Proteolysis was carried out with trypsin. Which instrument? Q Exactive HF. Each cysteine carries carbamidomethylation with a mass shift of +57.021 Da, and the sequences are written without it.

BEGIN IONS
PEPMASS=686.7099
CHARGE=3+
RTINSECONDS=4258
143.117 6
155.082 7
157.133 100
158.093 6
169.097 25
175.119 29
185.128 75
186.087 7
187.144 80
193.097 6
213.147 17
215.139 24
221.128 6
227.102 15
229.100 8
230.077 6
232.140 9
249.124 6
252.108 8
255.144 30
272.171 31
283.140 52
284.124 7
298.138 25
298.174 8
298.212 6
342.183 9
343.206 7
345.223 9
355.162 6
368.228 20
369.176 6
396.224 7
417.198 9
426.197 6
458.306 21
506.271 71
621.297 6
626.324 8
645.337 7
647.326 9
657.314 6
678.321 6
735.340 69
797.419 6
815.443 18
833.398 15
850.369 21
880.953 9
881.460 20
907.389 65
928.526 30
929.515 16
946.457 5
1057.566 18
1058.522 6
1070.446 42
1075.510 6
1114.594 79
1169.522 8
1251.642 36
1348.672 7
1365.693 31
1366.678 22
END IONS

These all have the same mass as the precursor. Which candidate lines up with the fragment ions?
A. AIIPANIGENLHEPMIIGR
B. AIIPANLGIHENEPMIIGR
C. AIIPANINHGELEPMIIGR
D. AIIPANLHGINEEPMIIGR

Which one? C, AIIPANINHGELEPMIIGR. Ion types: b and y; matched: 9 for A, 10 for B, 14 for C and 10 for D.

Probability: 0.99
Identified fragments:
157.133 → a2
1114.594 → y10
185.128 → b2
283.140 → PAN internal
1251.642 → y11
1365.693 → y12
928.526 → y8
175.119 → y1
458.306 → y4
1057.566 → y9
815.443 → y7
342.183 → PMI internal
232.140 → y2
345.223 → y3
880.953 → y16²⁺
647.326 → PANINH internal
626.324 → y11²⁺
396.224 → IPAN internal
1348.672 → y12-NH3
298.212 → b3
158.093 → y1-NH3